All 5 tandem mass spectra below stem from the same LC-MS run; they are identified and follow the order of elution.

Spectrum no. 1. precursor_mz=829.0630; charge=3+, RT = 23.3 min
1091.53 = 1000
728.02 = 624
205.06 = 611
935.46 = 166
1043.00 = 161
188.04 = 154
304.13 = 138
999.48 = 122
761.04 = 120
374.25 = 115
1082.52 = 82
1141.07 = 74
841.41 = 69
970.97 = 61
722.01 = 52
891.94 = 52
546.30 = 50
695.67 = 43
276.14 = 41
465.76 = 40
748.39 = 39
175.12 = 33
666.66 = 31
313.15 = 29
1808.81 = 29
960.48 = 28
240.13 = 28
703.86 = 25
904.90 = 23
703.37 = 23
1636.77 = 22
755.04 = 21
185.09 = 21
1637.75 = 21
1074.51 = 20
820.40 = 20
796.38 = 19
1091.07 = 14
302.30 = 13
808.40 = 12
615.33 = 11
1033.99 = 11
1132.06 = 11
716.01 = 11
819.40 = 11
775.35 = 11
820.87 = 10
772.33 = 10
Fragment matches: 175.12 = y1 +R, 374.25 = y3 +KA, 546.30 = y5 +GD, 465.76 = y8²⁺ +LRD, 615.33 = y11²⁺ +AVE, 748.39 = y13²⁺ +HE, 841.41 = y15²⁺ +GE, 891.94 = y16²⁺ +T, 935.46 = y17²⁺ +S, 970.97 = y18²⁺ +A, 999.48 = y19²⁺ +G, 1043.00 = y20²⁺ +S, 1091.53 = y21²⁺ +P, 728.02 = y21³⁺, 1141.07 = y22²⁺ +V, 761.04 = y22³⁺, 205.06 = b2 +GM[Oxidation], 304.13 = b3 +V, 1033.99 = y20-H2O²⁺, 1082.52 = y21-H2O²⁺, 1132.06 = y22-H2O²⁺, 240.13 = b3-CH4SO, 276.14 = a3, 185.09 = PS internal, 313.15 = PSGA internal
Assignment: GM[Oxidation]VPSGASTGEHEAVELRDGDKAR (prob. 0.99)
Calculated monoisotopic mass: 2484.1663 Da | Precursor mass error: +0.3 ppm | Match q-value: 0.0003 | Stretches of unproven order: G1-M2, G10-E11, H12-E13, A14-E16, L17-D19, G20-D21, K22-A23

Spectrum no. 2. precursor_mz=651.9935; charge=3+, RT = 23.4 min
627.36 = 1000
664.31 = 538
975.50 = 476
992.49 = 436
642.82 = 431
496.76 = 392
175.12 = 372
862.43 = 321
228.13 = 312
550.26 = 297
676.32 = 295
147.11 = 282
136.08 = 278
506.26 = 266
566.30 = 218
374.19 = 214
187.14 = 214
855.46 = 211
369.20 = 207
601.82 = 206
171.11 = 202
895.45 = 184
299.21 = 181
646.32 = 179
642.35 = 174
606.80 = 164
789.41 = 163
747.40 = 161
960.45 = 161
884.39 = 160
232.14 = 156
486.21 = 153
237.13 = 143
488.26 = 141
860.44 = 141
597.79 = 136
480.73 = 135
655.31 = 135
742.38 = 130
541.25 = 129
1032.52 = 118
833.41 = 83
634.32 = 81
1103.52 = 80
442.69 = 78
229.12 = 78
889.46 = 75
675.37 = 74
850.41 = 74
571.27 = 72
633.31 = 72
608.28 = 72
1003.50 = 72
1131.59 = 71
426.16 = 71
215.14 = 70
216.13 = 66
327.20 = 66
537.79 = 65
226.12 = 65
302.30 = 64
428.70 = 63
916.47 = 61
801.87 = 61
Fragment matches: 175.12 = y1 +R, 627.36 = y6, 742.38 = y7 +D, 855.46 = y8 +L, 884.39 = b7, 442.69 = b7²⁺, 486.21 = b8²⁺ +S, 550.26 = b9²⁺ +K, 606.80 = b10²⁺ +L, 664.31 = b11²⁺ +D, 541.25 = b9-H2O²⁺, 597.79 = b10-H2O²⁺, 655.31 = b11-H2O²⁺, 646.32 = parent-NH3³⁺, 228.13 = GAV internal
Assignment: GPFREC[Carbamidomethyl]HSKLDPQGAVR (prob. 0.90)
Calculated monoisotopic mass: 1952.9639 Da | Precursor mass error: -2.7 ppm | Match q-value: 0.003 | Species: Homo sapiens | Stretches of unproven order: G1-H7, P12-V16

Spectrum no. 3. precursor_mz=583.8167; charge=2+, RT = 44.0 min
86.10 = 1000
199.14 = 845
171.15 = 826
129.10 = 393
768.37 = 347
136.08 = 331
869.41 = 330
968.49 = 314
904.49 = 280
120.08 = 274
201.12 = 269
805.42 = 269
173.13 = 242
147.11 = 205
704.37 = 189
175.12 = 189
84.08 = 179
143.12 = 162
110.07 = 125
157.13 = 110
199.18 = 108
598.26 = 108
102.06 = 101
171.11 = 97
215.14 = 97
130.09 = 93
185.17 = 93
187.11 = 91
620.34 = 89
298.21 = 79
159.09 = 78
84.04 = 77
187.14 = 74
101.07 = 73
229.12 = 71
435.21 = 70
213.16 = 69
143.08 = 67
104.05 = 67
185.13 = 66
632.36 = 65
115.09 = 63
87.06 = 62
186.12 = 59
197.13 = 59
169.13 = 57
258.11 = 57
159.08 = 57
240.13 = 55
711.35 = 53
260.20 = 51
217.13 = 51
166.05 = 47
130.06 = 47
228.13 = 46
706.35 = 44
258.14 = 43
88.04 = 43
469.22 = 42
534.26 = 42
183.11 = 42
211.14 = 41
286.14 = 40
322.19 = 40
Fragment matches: 175.12 = y1 +R, 322.19 = y2 +F, 469.22 = y3 +M[Oxidation], 598.26 = y4 +E, 711.35 = y5 +I, 768.37 = y6 +G, 869.41 = y7 +T, 435.21 = y7²⁺, 968.49 = y8 +V, 199.14 = b2 +VV, 298.21 = b3 +V, 704.37 = y6-CH4SO, 805.42 = y7-CH4SO, 904.49 = y8-CH4SO, 171.15 = a2, 143.12 = GI-CO internal, 159.08 = TG internal, 171.11 = GI internal, 173.13 = VT-CO internal, 183.11 = VT-H2O internal, 201.12 = VT internal, 240.13 = VTG-H2O internal, 258.14 = VTG internal, 84.04 = E-H2O immonium, 86.10 = L/I immonium, 102.06 = E immonium, 104.05 = M immonium, 120.08 = F immonium
Assignment: VVVTGIEM[Oxidation]FR (prob. 0.99)
Calculated monoisotopic mass: 1165.6165 Da | Precursor mass error: +2.0 ppm | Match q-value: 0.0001 | Stretches of unproven order: none

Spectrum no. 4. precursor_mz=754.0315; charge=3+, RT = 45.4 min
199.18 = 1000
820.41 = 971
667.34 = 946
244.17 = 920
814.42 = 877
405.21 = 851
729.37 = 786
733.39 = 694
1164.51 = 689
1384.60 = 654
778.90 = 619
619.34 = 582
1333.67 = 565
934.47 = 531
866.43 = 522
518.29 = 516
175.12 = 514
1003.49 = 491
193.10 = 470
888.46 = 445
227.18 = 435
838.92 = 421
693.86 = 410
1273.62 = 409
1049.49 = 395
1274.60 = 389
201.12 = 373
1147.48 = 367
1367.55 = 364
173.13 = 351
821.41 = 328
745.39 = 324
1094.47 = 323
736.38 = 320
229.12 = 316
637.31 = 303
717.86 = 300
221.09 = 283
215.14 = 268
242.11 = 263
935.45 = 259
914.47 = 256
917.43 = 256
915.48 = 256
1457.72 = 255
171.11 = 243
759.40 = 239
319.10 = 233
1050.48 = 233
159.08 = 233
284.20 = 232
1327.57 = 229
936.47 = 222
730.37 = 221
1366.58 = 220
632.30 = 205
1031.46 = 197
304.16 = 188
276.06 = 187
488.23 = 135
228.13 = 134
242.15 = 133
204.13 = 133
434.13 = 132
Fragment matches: 175.12 = y1 +R, 304.16 = y2 +E, 405.21 = y3 +T, 518.29 = y4 +L, 619.34 = y5 +T, 733.39 = y6 +N, 820.41 = y7 +S, 934.47 = y8 +N, 1049.49 = y9 +D, 1164.51 = y10 +D, 1327.57 = y11 +Y, 1384.60 = y12 +G, 227.18 = b2 +LI, 284.20 = b3 +G, 917.43 = y8-NH3, 1031.46 = y9-H2O, 1147.48 = y10-NH3, 1366.58 = y12-H2O, 1367.55 = y12-NH3, 759.40 = b8-H2O, 915.48 = b10-H2O, 199.18 = a2, 159.08 = GT internal, 171.11 = IG internal, 193.10 = GY-CO internal, 215.14 = TL internal, 221.09 = GY internal
Assignment: LIGTTAGYVGYDDNSNTLTER (prob. 0.99)
Calculated monoisotopic mass: 2259.0655 Da | Precursor mass error: +3.2 ppm | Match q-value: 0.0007 | Stretches of unproven order: T4-V9

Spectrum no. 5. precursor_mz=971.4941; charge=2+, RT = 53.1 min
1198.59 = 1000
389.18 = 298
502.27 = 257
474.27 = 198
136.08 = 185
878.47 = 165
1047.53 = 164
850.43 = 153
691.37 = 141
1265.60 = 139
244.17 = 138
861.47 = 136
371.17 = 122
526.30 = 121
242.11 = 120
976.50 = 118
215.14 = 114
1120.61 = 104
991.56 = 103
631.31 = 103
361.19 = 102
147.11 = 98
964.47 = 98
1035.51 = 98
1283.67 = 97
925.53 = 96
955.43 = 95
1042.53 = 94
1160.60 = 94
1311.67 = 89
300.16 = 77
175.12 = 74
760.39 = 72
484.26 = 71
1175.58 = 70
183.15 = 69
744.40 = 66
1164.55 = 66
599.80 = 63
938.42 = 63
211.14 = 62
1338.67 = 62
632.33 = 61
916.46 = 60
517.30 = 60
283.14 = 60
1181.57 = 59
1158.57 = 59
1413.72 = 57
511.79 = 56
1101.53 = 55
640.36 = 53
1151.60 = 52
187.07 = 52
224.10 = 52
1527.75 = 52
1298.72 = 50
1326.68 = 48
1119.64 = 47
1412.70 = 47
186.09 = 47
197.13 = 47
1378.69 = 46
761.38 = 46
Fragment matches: 147.11 = y1 +K, 244.17 = y2 +P, 526.30 = y5 +PAN, 916.46 = y8 +FEN, 1101.53 = y10 +GQ, 1198.59 = y11 +P, 599.80 = y11²⁺, 1311.67 = y12 +I, 850.43 = y16²⁺, 631.31 = b6, 744.40 = b7 +I, 1181.57 = y11-NH3, 1527.75 = y14-H2O, 215.14 = a2, 224.10 = PGS-H2O internal, 242.11 = PGS internal, 283.14 = PGQ internal, 389.18 = PGSF internal, 502.27 = PGSFI internal
Assignment: EIPGSFIPGQFENPANPK (prob. 0.90)
Calculated monoisotopic mass: 1940.9632 Da | Precursor mass error: +5.4 ppm | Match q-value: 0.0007 | Stretches of unproven order: E1-I2, P3-F6, G9-Q10, F11-N13, P14-N16

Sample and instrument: The digest was prepared with trypsin.